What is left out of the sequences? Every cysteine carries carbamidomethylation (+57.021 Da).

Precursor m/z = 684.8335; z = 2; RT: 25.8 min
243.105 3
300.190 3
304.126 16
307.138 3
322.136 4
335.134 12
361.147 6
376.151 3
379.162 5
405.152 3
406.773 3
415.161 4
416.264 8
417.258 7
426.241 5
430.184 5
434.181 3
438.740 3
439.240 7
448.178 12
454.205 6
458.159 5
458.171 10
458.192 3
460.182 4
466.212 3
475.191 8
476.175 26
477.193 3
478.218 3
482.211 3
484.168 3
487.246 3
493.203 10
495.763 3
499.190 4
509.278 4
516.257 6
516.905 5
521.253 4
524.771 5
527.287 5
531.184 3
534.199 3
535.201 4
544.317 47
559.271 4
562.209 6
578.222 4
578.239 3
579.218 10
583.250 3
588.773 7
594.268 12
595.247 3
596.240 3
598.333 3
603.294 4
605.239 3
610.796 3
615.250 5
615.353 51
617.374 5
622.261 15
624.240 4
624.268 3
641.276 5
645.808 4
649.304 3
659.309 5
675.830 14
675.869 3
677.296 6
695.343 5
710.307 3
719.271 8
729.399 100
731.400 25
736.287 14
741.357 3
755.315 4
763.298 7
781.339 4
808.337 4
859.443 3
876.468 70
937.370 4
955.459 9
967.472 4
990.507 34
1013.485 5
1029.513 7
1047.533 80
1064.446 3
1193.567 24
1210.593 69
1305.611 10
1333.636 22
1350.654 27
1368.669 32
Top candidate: GTYGNFNAQQLR
P(correct): 0.99
Modifications: none | Elemental formula: C59H89N19O19 | Monoisotopic mass: 1367.6582 Da | Precursor mass error: -4.2 ppm | Share of listed intensity explained: 61% | Bond coverage: 8 of 11 | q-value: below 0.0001 | Species: Caulobacter vibrioides | Precursor neutral mass: 1367.652 Da | Residues the ladder does not order: G1-T2, Q10-R12
Peaks accounted for:
* 304.126 = b3-H2O
* 322.136 = b3
* 335.134 = internal YGN
* 361.147 = b4-H2O
* 379.162 = b4
* 416.264 = y3
* 438.740 = y7 2+
* 475.191 = b5-H2O
* 476.175 = b5-NH3
* 487.246 = y8-NH3 2+
* 493.203 = b5
* 495.763 = y8 2+
* 527.287 = y4-NH3
* 544.317 = y4
* 598.333 = y5-NH3
* 615.353 = y5
* 622.261 = b6-H2O
* 675.830 = precursor-H2O 2+
* 729.399 = y6
* 808.337 = b8-NH3
* 859.443 = y7-NH3
* 876.468 = y7
* 990.507 = y8
* 1047.533 = y9
* 1064.446 = b10-NH3
* 1193.567 = y10-NH3
* 1210.593 = y10
* 1368.669 = precursor

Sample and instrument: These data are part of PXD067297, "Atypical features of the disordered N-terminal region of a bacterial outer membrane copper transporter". Source species: Caulobacter vibrioides NA1000. Recorded for this sample: strain: NA1000; medium: PYE. Digestion: trypsin. The instrument in this experiment was timsTOF Pro.